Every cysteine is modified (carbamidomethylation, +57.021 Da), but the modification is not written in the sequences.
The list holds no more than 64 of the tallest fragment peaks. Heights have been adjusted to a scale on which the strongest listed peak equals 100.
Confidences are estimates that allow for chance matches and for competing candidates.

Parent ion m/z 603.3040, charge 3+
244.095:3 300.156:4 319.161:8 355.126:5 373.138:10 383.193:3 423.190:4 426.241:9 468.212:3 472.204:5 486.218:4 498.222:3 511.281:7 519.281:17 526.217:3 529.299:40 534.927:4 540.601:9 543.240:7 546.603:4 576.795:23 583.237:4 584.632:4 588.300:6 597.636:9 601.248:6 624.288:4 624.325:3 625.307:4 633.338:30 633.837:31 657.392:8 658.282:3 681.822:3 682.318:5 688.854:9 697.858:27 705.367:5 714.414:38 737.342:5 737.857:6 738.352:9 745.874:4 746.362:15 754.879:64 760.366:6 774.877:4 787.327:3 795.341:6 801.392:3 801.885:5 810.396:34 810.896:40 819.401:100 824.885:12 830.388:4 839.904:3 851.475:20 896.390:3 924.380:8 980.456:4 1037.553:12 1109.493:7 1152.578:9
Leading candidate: GIENELDWHGKPLGDK
Probability: 0.99
Alternatives: none in contention
Mods: none
Chemical formula: C80H122N22O26
Precursor mass error: +0.1 ppm
Explained intensity: 78%
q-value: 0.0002
Observed mass: 1806.890 Da
Fragment matches:
244.095 3 internal-EN
300.156 4 b3
319.161 8 y3
355.126 5 internal-ENE-H2O
373.138 10 internal-ENE
383.193 3 internal-PLGD
423.190 4 unknown
426.241 9 y8(2+)
468.212 3 unknown
472.204 5 internal-NELD
486.218 4 internal-IENE
498.222 3 unknown
511.281 7 unknown
519.281 17 y9(2+)
526.217 3 b5-NH3
529.299 40 y5
534.927 4 unknown
540.601 9 unknown
543.240 7 b5
546.603 4 y14(3+)
576.795 23 y10(2+)
583.237 4 unknown
584.632 4 unknown
588.300 6 unknown
597.636 9 unknown
601.248 6 unknown
624.288 4 unknown
624.325 3 y11-H2O(2+)
625.307 4 unknown
633.338 30 y11(2+)
633.837 31 y11(2+) iso1
657.392 8 y6
658.282 3 unknown
681.822 3 unknown
682.318 5 unknown
688.854 9 y12-H2O(2+)
697.858 27 y12(2+)
705.367 5 unknown
714.414 38 y7
737.342 5 unknown
737.857 6 unknown
738.352 9 unknown
745.874 4 y13-H2O(2+)
746.362 15 y13-NH3(2+)
754.879 64 y13(2+)
760.366 6 unknown
774.877 4 unknown
787.327 3 unknown
795.341 6 unknown
801.392 3 unknown
801.885 5 unknown
810.396 34 y14-H2O(2+)
810.896 40 y14-H2O(2+) iso1
819.401 100 y14(2+)
824.885 12 unknown
830.388 4 unknown
839.904 3 unknown
851.475 20 y8
896.390 3 unknown
924.380 8 unknown
980.456 4 unknown
1037.553 12 y9
1109.493 7 unknown
1152.578 9 y10

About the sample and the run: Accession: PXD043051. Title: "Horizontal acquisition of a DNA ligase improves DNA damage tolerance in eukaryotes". The sample was sourced from Adineta vaga. The sample: material: whole animal soluble protein extract. Digestion protease: trypsin. Analysis was carried out on timsTOF Pro.